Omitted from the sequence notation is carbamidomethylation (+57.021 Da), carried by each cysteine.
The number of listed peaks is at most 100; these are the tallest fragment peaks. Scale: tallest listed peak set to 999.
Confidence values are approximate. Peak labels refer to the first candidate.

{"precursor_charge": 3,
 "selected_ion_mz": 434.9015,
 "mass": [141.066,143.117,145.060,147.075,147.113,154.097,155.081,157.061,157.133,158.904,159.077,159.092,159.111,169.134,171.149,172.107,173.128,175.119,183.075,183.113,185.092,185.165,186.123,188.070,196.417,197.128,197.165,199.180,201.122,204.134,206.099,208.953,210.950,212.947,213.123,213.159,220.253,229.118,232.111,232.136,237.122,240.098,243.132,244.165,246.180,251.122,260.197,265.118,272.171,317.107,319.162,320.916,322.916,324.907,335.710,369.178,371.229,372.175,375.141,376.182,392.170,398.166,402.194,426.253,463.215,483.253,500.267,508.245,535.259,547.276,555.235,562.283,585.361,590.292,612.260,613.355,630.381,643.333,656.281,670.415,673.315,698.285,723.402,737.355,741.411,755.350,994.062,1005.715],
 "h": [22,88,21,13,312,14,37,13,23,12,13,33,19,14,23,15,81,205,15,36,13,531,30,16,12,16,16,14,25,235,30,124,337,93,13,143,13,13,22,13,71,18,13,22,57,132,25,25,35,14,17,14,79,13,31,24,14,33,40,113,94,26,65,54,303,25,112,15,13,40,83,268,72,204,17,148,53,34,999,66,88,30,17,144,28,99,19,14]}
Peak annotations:
147.113,y1 +K
204.134,y2 +G
319.162,y3 +D
376.182,y4 +G
463.215,y5 +S
232.111,y5++
562.283,y6 +V
371.229,b3 +KIE
500.267,b4 +E
613.355,b5 +I
741.411,b6 +Q
186.123,y2-H2O
673.315,y7-NH3
723.402,b6-H2O
585.361,a5
317.107,int(SGDG)
372.175,int(IEE)
Possible sequences:
1. KIEEIQVSGDGK (high)
Modified residues: none
Calculated mass: 1301.6827 Da
Mass error: -0.0 ppm
Backbone bonds with an ion: 9 of 11
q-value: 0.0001
Source protein: Protein BCCIP homolog (ZK1127.4, Q23402)
Species: Caenorhabditis elegans
Observed mass: 1301.683 Da
Stretches of unproven order: K1-E3

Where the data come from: The sample is from Caenorhabditis elegans. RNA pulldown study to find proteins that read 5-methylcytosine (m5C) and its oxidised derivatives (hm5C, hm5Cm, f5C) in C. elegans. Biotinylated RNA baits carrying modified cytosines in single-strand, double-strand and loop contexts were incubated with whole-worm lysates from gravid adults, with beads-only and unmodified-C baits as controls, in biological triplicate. Sample details: material: whole worm lysate, RNA bait pulldown; time: gravid adult; medium: NGM plates with E. coli HB101. Digestion enzyme: trypsin. Data were collected on Q Exactive. Fragments with a clear isotope pattern were recalculated as singly charged ions.